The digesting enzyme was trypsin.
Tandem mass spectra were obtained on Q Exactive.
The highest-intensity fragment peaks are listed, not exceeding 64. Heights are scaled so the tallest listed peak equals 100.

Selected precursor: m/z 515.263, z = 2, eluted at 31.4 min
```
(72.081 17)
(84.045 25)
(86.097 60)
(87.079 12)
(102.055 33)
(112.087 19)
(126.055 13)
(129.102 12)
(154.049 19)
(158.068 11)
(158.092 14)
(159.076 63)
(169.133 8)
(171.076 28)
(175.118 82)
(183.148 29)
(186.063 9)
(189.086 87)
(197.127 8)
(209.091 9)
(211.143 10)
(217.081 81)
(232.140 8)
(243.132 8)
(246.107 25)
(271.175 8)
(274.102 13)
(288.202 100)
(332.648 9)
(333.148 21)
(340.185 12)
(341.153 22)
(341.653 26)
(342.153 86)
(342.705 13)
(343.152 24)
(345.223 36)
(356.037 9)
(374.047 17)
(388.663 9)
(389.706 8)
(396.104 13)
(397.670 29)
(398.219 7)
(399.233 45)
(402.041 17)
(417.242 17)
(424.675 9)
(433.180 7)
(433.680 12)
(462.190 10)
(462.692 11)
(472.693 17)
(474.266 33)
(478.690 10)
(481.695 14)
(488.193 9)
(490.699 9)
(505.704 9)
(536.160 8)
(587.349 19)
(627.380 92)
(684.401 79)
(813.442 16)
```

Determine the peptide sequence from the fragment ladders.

From precursor m/z 515.263 and charge 2+, the neutral mass comes to 1028.511 Da.

y series, C-terminal end first, starting from the mass of water plus a proton (19.018):
y1 175.118: +156.100 = R
y2 288.202: +113.084 = L/I
y3 417.242: +129.040 = E
y4 474.266: +57.024 = G
y5 587.349: +113.083 = L/I
y6 684.401: +97.052 = P
y7 813.442: +129.041 = E
Delta (MH+ - last y): 216.08 = a gap consistent with C + L/I, or D + T, or E + S

Partial sequence: [gap 216.08]EPLGELR. Read L as L or I.

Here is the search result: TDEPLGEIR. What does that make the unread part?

216.08: TD, 216.075 by calculation
The whole peptide comes to 1028.514 Da, against 1028.511 measured.

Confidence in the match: confident
Fragment ions: 175.118 [y1], 288.202 [y2], 417.242 [y3], 474.266 [y4], 587.349 [y5], 684.401 [y6], 342.705 [y6++], 813.442 [y7], 217.081 [b2], 158.092 [y1-NH3], 271.175 [y2-NH3], 399.233 [y3-H2O], 398.219 [y7-H2O++], 189.086 [a2], 183.148 [int PL-CO], 211.143 [int PL], 243.132 [int EI], 340.185 [int EPL], 84.045 [imm E-H2O], 86.097 [imm L/I], 102.055 [imm E], 112.087 [imm R-NH3]